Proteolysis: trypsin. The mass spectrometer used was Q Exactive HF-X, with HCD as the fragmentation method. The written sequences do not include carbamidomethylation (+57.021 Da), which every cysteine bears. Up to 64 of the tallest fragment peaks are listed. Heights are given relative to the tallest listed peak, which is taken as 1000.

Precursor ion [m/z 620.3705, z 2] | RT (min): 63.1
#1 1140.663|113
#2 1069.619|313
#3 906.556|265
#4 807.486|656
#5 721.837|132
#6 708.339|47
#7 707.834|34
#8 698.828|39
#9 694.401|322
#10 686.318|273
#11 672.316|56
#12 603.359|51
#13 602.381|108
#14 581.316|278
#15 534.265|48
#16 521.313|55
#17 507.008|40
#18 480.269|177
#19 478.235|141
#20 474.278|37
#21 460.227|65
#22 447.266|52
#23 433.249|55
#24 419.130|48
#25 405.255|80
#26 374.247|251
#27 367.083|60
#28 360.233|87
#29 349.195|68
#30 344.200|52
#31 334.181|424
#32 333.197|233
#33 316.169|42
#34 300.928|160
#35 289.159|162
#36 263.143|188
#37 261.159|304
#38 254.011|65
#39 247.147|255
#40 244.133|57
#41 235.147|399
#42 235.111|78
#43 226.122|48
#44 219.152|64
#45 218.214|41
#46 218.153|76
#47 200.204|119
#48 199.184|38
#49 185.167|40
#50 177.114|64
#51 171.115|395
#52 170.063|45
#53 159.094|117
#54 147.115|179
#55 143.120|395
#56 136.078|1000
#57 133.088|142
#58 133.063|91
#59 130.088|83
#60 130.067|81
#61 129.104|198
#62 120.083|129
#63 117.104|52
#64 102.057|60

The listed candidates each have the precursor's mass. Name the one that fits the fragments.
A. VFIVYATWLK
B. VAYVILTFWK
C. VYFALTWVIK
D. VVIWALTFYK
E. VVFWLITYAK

Pick B, VAYVILTFWK. Matches (b and y ions) = 4 for A, 12 for B, 3 for C, 2 for D and 3 for E.

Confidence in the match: very high
Peaks accounted for:
- 147.115: y1
- 333.197: y2
- 480.269: y3
- 581.316: y4
- 694.401: y5
- 807.486: y6
- 906.556: y7
- 1069.619: y8
- 1140.663: y9
- 171.115: b2
- 334.181: b3
- 433.249: b4
- 129.104: y1-H2O
- 130.088: y1-NH3
- 316.169: b3-H2O
- 143.120: a2
- 405.255: a4
- 235.111: AY internal
- 235.147: YV-CO internal
- 263.143: YV internal
- 447.266: AYVI internal
- 120.083: F immonium
- 136.078: Y immonium
- 159.094: W immonium